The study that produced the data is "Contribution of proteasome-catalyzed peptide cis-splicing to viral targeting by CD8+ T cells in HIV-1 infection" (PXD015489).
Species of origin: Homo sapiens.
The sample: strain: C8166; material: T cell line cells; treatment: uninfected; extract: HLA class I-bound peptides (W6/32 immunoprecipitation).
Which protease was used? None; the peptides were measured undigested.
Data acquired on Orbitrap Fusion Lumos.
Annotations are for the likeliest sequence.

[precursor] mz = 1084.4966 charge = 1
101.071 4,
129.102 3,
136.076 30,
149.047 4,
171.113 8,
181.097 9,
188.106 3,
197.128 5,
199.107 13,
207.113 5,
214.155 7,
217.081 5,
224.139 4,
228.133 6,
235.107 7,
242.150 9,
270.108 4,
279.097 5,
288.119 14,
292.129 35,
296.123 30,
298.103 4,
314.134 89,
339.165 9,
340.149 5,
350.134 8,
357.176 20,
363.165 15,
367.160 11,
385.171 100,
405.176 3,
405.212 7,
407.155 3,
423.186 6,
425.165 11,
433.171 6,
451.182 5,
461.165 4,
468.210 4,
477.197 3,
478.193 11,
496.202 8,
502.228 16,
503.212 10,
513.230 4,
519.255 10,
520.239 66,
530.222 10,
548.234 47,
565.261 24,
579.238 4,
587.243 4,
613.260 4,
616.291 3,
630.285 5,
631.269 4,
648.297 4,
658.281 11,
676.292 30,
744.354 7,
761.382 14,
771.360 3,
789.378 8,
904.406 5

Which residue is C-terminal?
Tyrosine (Y)

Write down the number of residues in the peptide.
Number of residues: 9.

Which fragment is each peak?
imm(Q) 101.07, imm(Y) 136.08, a2 171.11, b2 199.11, internal AY-28 207.11, internal QL-28 214.16, internal TD 217.08, internal LN 228.13, internal AY 235.11, internal QL 242.15, internal TDA-18 270.11, internal TDA 288.12, internal YQ 292.13, y2 296.12, b3 314.13, internal DAY 350.13, a4 357.18, internal AYQ 363.17, b4-18 367.16, b4 385.17, internal YQL 405.21, internal TDAY 451.18, internal DAYQ 478.19, y4-18 519.26, y4-17 520.24, b5-18 530.22, b5 548.23, a6 648.30, b6-18 658.28, b6 676.29, a7 761.38, y6 771.36, b7 789.38

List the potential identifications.
PTDAYQLNY 99%

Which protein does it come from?
Coatomer subunit alpha (COPA, P53621), residues 1152 to 1160.

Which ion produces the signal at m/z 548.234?
It is b5 at m/z 548.234: the first 5 residues (PTDAY), charge 1+.

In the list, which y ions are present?
y2 and y6.

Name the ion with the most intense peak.
m/z 385.171 = b4; the first 4 residues (PTDA), charge 1+.